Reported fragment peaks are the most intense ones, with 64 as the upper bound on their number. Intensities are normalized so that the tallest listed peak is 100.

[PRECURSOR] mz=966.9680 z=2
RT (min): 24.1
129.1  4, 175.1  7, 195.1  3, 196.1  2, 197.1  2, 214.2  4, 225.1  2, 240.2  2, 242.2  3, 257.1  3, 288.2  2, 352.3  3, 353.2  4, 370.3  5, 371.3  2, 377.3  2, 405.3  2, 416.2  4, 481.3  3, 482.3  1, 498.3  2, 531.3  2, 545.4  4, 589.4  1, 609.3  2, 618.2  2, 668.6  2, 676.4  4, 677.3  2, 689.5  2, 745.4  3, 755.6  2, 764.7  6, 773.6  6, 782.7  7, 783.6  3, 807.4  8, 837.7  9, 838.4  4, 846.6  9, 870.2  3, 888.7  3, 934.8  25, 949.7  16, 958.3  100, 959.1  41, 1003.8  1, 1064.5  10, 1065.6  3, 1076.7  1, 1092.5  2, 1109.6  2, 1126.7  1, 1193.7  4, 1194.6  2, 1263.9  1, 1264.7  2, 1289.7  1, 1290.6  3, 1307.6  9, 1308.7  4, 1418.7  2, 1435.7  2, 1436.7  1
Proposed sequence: QLQQQNEKEMMEQIR, secure
PTMs: none; Monoisotopic mass: 1931.9193 Da; Intensity explained: 58%; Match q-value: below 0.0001
Annotation:
* 175.1 = y1
* 214.2 = a2
* 225.1 = b2-NH3
* 242.2 = b2
* 288.2 = y2
* 352.3 = b3-H2O
* 353.2 = b3-NH3
* 370.3 = b3
* 371.3 = b3 isotope
* 416.2 = y3
* 481.3 = b4-NH3
* 482.3 = b4-NH3 isotope
* 498.3 = b4
* 545.4 = y4
* 676.4 = y5
* 677.3 = y5 isotope
* 807.4 = y6
* 837.7 = y13-H2O++
* 846.6 = y13++
* 958.3 = precursor-H2O++
* 1064.5 = y8
* 1065.6 = y8 isotope
* 1109.6 = b9-NH3
* 1193.7 = y9
* 1194.6 = y9 isotope
* 1289.7 = y10-H2O
* 1290.6 = y10-NH3
* 1307.6 = y10
* 1308.7 = y10 isotope
* 1435.7 = y11
* 1436.7 = y11 isotope

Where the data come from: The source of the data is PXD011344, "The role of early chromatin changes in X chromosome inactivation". Taxonomy: Mus musculus. Conditions of this sample: strain: TX1072 female embryonic stem cell line or derived clone; material: embryonic stem cell nuclear extract; extract: anti-FLAG immunoprecipitation, on-bead digest. Digestion of the proteins employed trypsin. The measurements used Orbitrap Fusion as the mass spectrometer and HCD for fragmentation. Fragment tolerance: 0.5 m/z.